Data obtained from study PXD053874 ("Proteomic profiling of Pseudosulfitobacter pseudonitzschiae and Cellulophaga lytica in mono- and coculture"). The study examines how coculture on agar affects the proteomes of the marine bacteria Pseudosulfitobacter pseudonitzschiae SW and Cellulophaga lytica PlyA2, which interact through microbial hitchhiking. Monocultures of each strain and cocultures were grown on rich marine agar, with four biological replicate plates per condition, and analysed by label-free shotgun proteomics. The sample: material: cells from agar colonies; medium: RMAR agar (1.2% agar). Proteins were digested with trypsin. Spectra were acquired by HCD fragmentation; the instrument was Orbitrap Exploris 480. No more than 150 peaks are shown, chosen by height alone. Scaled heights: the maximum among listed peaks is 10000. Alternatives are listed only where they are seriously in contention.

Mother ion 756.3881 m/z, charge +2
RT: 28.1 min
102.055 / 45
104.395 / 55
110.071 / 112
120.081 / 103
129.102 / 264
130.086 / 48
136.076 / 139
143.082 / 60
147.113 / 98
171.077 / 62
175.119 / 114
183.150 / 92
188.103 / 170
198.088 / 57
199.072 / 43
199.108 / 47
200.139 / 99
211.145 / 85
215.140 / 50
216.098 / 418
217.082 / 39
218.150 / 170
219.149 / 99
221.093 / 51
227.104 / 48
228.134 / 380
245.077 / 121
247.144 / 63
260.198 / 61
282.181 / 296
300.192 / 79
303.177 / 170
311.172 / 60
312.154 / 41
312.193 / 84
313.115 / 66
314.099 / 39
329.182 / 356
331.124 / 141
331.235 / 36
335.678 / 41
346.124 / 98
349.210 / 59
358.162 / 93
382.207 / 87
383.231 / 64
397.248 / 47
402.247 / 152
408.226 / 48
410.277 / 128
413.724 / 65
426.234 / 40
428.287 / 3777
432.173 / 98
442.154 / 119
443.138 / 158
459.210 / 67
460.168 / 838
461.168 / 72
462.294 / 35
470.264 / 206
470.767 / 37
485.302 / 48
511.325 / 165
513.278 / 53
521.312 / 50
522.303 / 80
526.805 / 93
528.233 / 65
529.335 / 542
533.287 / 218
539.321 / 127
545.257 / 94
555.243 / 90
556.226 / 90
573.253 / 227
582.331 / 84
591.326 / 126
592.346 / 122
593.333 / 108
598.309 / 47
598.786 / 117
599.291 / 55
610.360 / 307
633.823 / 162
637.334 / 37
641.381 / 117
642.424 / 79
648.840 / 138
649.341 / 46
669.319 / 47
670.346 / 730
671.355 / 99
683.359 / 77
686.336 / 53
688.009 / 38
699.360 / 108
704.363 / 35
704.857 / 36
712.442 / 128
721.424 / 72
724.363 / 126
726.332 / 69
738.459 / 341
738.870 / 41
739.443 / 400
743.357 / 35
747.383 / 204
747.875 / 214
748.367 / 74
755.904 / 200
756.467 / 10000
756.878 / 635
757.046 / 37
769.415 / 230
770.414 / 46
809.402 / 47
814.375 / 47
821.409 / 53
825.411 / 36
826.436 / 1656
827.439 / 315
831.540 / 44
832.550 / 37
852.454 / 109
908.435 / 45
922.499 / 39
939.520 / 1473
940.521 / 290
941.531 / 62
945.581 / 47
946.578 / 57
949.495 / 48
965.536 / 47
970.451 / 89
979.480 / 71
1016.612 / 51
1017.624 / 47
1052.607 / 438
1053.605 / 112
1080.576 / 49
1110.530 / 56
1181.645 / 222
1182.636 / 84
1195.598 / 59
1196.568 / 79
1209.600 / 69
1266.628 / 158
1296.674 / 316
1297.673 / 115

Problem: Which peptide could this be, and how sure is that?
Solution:
#1 NTDEILGVHMVGAR [very strong, 99%]

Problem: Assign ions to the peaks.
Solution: 102.055 imm. E; 110.071 imm. H; 175.119 y(1); 188.103 a(2); 198.088 b(2)-H2O; 199.072 b(2)-NH3; 216.098 b(2); 217.082 int. TD; 228.134 int. VGA; 245.077 int. DE; 303.177 y(3); 313.115 b(3)-H2O; 314.099 b(3)-NH3; 331.124 b(3); 346.124 int. TDE; 358.162 int. DEI; 402.247 y(4); 413.724 y(8)++; 432.173 a(4); 442.154 b(4)-H2O; 443.138 b(4)-NH3; 459.210 int. TDEI; 460.168 b(4); 461.168 b(4) isotope; 470.264 y(9)++; 470.767 y(9)++ isotope; 526.805 y(10)++; 533.287 y(5); 545.257 a(5); 555.243 b(5)-H2O; 556.226 b(5)-NH3; 573.253 b(5); 591.326 y(11)++; 648.840 y(12)++; 649.341 y(12)++ isotope; 670.346 y(6); 671.355 y(6) isotope; 686.336 b(6); 699.360 y(13)++; 726.332 b(7)-NH3; 743.357 b(7); 747.383 precursor-H2O++; 747.875 precursor-NH3++; 769.415 y(7); 770.414 y(7) isotope; 809.402 y(8)-NH3; 826.436 y(8); 827.439 y(8) isotope; 922.499 y(9)-NH3; 939.520 y(9); 940.521 y(9) isotope; 941.531 y(9) 2nd isotope; 979.480 b(9); 1052.607 y(10); 1053.605 y(10) isotope; 1110.530 b(10); 1181.645 y(11); 1209.600 b(11); 1266.628 b(12); 1296.674 y(12); 1297.673 y(12) isotope

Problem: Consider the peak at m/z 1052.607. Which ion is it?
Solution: You are looking at y(10) at m/z 1052.607, which corresponds to the last 10 residues (ILGVHMVGAR), charge 1+.

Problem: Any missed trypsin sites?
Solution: No missed sites.

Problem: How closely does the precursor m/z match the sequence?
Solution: The deviation from the calculated m/z of 756.3854 is +3.6 ppm.

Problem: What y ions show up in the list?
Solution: y1, y3, y4, y5, y6, y7, y8, y9, y10, y11, y12 and y13.